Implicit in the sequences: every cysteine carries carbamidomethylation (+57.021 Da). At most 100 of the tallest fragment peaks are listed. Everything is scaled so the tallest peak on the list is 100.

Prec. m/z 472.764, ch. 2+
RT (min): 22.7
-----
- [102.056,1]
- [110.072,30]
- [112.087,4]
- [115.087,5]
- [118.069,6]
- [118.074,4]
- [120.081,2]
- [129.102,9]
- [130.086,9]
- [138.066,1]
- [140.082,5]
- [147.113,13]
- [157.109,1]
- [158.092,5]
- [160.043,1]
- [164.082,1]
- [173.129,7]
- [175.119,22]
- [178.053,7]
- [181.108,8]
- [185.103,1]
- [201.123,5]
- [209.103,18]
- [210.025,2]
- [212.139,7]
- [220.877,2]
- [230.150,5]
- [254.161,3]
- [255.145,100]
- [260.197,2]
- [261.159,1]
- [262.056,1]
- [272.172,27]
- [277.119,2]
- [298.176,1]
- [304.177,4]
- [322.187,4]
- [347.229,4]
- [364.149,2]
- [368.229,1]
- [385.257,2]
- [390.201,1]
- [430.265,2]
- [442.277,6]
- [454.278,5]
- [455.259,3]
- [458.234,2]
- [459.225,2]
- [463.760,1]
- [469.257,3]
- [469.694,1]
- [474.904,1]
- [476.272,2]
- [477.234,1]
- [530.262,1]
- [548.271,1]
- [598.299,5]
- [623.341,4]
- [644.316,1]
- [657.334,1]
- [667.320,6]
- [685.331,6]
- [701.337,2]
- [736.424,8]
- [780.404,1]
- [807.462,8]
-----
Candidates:
* HALFESIK - very strong
Chemical formula: C44H69N11O12 | Calculated mass: 943.5127 Da | Matched intensity: 37% | Cleavages seen: 7 of 7 | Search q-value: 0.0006 | Protein match: Keratinocyte differentiation-associated protein (KRTDAP, P60985) | Location: 67-74 | Species: Homo sapiens | Measured neutral mass: 943.513 Da | Order not shown by the fragments: none
Ion assignments:
imm E: 102.06
imm H: 110.07
imm F: 120.08
y1-H2O: 129.10
y1-NH3: 130.09
y1: 147.11
a2: 181.11
b2: 209.10
y2: 260.20
b3-H2O: 304.18
b3: 322.19
y3: 347.23
internal FES: 364.15
internal LFE: 390.20
prec-H2O²⁺: 463.76
b4: 469.26
y4: 476.27
internal LFES: 477.23
b5: 598.30
y5: 623.34
a6: 657.33
b6-H2O: 667.32
b6: 685.33
y6: 736.42
b7-H2O: 780.40
y7: 807.46

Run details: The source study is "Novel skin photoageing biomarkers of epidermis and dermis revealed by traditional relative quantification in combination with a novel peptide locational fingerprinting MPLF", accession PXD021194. Sample organism: Homo sapiens. The sample: material: skin epidermis. Proteins were subjected to digestion with trypsin. Fragmentation by HCD; spectra measured on Q Exactive.